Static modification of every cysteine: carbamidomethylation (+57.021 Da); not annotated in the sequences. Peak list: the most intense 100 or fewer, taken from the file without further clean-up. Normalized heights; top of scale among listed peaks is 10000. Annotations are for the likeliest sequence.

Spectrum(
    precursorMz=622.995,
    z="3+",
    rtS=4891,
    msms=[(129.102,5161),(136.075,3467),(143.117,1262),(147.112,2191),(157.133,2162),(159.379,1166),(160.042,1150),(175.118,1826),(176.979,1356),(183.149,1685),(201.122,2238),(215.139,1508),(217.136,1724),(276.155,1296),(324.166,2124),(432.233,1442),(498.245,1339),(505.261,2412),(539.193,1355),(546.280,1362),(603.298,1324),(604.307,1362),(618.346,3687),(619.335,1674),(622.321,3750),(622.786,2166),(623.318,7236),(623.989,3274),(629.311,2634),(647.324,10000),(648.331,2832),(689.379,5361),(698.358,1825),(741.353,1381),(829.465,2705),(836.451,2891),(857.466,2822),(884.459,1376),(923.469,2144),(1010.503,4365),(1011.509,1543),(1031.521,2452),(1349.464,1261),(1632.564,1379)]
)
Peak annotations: 647.324 -> b5; 689.379 -> y6; 129.102 -> y1-H2O; 1010.503 -> y9; 618.346 -> y5; 836.451 -> y7; 648.331 -> b5 isotope; 857.466 -> b7; 829.465 -> a7; 629.311 -> b5-H2O; 1031.521 -> b9; 505.261 -> y4; 201.122 -> internal-IS; 147.112 -> y1; 923.469 -> y8; 324.166 -> b5 2+; 1011.509 -> y9 isotope; 215.139 -> internal-LT; 432.233 -> b3; 546.280 -> b4; 276.155 -> y2
Candidate peptides:
#1 RQFNTPISSFALTQEK, probability 99%
Chemical formula: C83H131N23O26; Theoretical neutral mass: 1865.9636 Da; Explained intensity: 58%; Organism: Bacillus atrophaeus; Precursor neutral mass: 1865.963 Da

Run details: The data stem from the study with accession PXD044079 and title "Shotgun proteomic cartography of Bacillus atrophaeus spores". Sampled organism(s): Bacillus atrophaeus ATCC 9372. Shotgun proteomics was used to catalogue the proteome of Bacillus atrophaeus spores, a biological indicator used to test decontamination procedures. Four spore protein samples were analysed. Sample conditions: strain: ATCC 9372; material: spores; extract: SDS-PAGE single band, trypsin digest. Digestion of the proteins employed trypsin. For these measurements the instrument was Q Exactive HF.